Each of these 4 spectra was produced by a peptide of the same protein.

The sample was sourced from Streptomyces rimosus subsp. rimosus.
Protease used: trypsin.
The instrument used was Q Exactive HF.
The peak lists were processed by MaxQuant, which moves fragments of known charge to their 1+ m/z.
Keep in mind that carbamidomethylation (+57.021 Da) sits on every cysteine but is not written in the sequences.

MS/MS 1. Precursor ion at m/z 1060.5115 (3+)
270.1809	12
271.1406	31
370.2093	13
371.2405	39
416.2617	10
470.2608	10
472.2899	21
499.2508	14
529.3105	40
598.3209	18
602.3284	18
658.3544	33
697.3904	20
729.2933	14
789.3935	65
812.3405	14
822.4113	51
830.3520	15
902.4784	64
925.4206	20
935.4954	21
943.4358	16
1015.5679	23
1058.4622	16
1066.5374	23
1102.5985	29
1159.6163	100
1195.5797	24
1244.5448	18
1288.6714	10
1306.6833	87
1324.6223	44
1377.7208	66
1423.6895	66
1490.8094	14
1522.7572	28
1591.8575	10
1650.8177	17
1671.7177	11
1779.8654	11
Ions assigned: {"371.2405": "y3+ +PVR", "472.2899": "y4+ +T", "529.3105": "y5+ +G", "658.3544": "y6+ +E", "789.3935": "y7+ +M", "902.4784": "y8+ +L", "1015.5679": "y9+ +L", "1102.5985": "y10+ +S", "1159.6163": "y11+ +G", "1306.6833": "y12+ +F", "1377.7208": "y13+ +A", "1490.8094": "y14+ +L", "1591.8575": "y15+ +T", "271.1406": "b3+ +AAQ", "370.2093": "b4+ +V", "499.2508": "b5+ +E", "830.3520": "b8+ +DDT", "943.4358": "b9+ +I", "1058.4622": "b10+ +D", "1244.5448": "b11+ +W", "1288.6714": "y12-H2O+", "812.3405": "b8-H2O+", "925.4206": "b9-H2O+", "1671.7177": "b16-H2O+"}
Best candidate: AAQVEDDTIDWGTGETLAFGSLLMEGTPVR
Reliability: 99%

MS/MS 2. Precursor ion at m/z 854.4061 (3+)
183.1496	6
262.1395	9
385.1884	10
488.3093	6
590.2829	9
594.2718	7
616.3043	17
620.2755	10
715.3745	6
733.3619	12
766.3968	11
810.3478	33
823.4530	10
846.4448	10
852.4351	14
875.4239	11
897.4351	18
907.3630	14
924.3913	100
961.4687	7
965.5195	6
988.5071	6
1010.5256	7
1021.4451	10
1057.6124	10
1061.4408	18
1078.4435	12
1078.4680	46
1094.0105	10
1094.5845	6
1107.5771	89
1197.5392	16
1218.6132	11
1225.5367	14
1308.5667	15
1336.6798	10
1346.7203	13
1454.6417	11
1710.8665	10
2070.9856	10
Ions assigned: {"262.1395": "y2+ +DK", "488.3093": "y4+ +LI", "766.3968": "y6+ +YD", "897.4351": "y7+ +M", "1010.5256": "y8+ +L", "1107.5771": "y9+ +P", "1336.6798": "y11+ +TQ", "594.2718": "b5+", "810.3478": "b7+ +TD", "924.3913": "b8+ +N", "1021.4451": "b9+ +P", "1078.4680": "b10+ +G", "1225.5367": "b11+ +F", "1454.6417": "b13+ +TQ", "1094.0105": "b19++", "1218.6132": "y10-NH3+", "907.3630": "b8-NH3+", "1061.4408": "b10-NH3+", "1308.5667": "b12-H2O+", "1197.5392": "a11+", "620.2755": "internal PLMYD", "733.3619": "internal PLMYDL"}
Best candidate: RGHNETDNPGFTQPLMYDLIDK
Reliability: 99%

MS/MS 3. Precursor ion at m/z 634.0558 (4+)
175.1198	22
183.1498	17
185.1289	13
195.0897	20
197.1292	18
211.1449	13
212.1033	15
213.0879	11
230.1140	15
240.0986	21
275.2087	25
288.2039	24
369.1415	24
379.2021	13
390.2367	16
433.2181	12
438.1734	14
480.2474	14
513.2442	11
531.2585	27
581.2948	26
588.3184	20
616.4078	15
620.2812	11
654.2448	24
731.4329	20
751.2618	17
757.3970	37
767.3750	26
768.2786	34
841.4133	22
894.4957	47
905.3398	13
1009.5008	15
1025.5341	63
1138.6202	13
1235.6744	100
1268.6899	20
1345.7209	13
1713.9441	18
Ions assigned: {"275.2087": "y2+ +KK", "390.2367": "y3+ +D", "616.4078": "y5+ +LI", "731.4329": "y6+ +D", "894.4957": "y7+ +Y", "1025.5341": "y8+ +M", "1138.6202": "y9+ +L", "1235.6744": "y10+ +P", "195.0897": "b2+ +GH", "438.1734": "b4+ +NE", "654.2448": "b6+ +TD", "1345.7209": "y11-H2O+", "751.2618": "b7-NH3+", "905.3398": "b9-NH3+", "183.1498": "internal PL-CO", "211.1449": "internal PL", "212.1033": "internal NP", "230.1140": "internal TQ", "531.2585": "internal PGFTQ", "620.2812": "internal PLMYD"}
Best candidate: GHNETDNPGFTQPLMYDLIDKK
Reliability: 99%

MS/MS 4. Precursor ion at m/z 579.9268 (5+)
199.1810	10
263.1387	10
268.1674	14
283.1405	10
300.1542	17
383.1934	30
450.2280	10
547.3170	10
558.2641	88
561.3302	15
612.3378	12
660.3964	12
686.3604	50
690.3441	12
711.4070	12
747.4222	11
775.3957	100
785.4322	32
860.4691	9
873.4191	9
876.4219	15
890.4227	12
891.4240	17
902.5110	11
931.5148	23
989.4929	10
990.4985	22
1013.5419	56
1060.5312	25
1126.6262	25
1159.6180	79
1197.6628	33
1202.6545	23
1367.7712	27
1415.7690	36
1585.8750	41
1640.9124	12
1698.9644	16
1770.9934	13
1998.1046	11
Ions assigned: {"558.2641": "y5+", "686.3604": "y6+ +K", "785.4322": "y7+ +V", "1013.5419": "y9+ +DL", "1126.6262": "y10+ +I", "1197.6628": "y11+ +A", "1367.7712": "y13+ +GL", "612.3378": "b6+", "711.4070": "b7+ +V", "1202.6545": "b11+", "1415.7690": "b13+ +VN", "1585.8750": "b15+ +LG", "1698.9644": "b16+ +L", "1998.1046": "b19+ +AID", "283.1405": "b3-H2O+", "300.1542": "internal AID"}
Best candidate: DGKPTLVKPEHVNLGLAIDLVKPNGDR
Reliability: 99%

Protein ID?
Multifunctional 2-oxoglutarate metabolism enzyme (kgd, A0ABY3YYC2).

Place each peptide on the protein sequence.
DGKPTLVKPEHVNLGLAIDLVKPNGDR (245-271), RGHNETDNPGFTQPLMYDLIDK (803-824), GHNETDNPGFTQPLMYDLIDKK (804-825), AAQVEDDTIDWGTGETLAFGSLLMEGTPVR (925-954).

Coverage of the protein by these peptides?
Coverage = 80/1281 residues = 6%.